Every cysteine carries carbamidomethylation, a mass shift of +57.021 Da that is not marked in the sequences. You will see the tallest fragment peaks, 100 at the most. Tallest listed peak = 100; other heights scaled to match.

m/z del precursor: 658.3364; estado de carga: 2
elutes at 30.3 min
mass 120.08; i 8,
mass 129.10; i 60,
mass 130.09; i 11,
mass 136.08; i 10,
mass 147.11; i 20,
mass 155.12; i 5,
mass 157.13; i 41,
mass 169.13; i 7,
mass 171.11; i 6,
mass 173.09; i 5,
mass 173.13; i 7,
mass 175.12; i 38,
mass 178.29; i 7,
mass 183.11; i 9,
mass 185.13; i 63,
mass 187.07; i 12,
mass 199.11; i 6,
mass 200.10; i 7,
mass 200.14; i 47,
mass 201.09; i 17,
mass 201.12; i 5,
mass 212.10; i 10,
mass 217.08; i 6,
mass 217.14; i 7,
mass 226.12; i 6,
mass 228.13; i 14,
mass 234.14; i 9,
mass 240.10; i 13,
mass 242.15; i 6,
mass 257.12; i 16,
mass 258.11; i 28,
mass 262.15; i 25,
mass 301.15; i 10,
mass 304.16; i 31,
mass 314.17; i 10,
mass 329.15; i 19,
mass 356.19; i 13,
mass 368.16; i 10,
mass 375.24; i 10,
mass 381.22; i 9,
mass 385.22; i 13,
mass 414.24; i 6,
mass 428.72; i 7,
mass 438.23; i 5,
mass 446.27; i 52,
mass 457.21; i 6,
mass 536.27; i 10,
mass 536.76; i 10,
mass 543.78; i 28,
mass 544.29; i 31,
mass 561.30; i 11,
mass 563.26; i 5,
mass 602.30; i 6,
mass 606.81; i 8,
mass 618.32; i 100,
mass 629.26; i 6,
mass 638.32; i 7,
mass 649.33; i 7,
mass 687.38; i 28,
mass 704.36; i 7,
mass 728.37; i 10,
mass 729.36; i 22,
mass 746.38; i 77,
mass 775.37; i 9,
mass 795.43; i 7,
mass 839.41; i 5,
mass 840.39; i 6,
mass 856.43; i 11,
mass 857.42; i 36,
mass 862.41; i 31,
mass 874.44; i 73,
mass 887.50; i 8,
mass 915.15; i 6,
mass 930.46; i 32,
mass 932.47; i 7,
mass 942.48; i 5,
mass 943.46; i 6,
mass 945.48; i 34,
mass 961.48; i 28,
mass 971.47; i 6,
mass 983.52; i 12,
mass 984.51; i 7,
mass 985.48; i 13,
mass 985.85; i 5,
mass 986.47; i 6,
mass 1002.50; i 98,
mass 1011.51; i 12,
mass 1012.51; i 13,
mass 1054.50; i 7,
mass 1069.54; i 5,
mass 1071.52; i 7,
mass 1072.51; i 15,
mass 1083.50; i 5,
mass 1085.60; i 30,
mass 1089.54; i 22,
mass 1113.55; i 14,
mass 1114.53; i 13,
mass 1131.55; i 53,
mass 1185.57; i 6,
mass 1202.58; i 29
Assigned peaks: 175.12 -> y1 +R; 262.15 -> y2 +S; 375.24 -> y3 +L; 446.27 -> y4 +A; 561.30 -> y5 +D; 618.32 -> y6 +G; 746.38 -> y7 +Q; 874.44 -> y8 +Q; 945.48 -> y9 +A; 1002.50 -> y10 +G; 1131.55 -> y11 +E; 1202.58 -> y12 +A; 185.13 -> b2 +IA; 314.17 -> b3 +E; 301.15 -> y6-NH3++; 728.37 -> y7-H2O; 729.36 -> y7-NH3; 856.43 -> y8-H2O; 857.42 -> y8-NH3; 428.72 -> y8-H2O++; 157.13 -> a2; 649.33 -> parent-H2O++; 173.09 -> internal AE-CO; 173.13 -> internal LS-CO; 183.11 -> internal LS-H2O; 187.07 -> internal EG; 200.10 -> internal AQ; 201.09 -> internal AE; 201.12 -> internal LS; 240.10 -> internal AEG-H2O; 257.12 -> internal QQ; 258.11 -> internal AEG; 329.15 -> internal AEGA
Best match: IAEGAQQGDALSR [very high]
Mods: none
Formula: C53H90N18O21
Calculated monoisotopic mass: 1314.6528 Da
Error: +4.1 ppm
Intensity explained: 53%
Backbone bonds with an ion: 12 of 12
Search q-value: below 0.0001
Protein's organism: Zalophus californianus
Neutral mass: 1314.658 Da
Probably mixed in: NIQVSHQEFSK/2 at m/z 658.84, with 147.11 -> y1; 228.13 -> b2; 234.14 -> y2; 356.19 -> b3; 381.22 -> y3; 638.32 -> y5; 775.37 -> y6; 862.41 -> y7; 961.48 -> y8; 1089.54 -> y9

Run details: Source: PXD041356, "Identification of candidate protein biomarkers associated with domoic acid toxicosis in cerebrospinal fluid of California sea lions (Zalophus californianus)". Species: Zalophus californianus. The sample: material: cerebrospinal fluid; setting: stranded animals in rehabilitation, collected post-mortem. The protease used was trypsin. For these measurements the instrument was Orbitrap Fusion Lumos.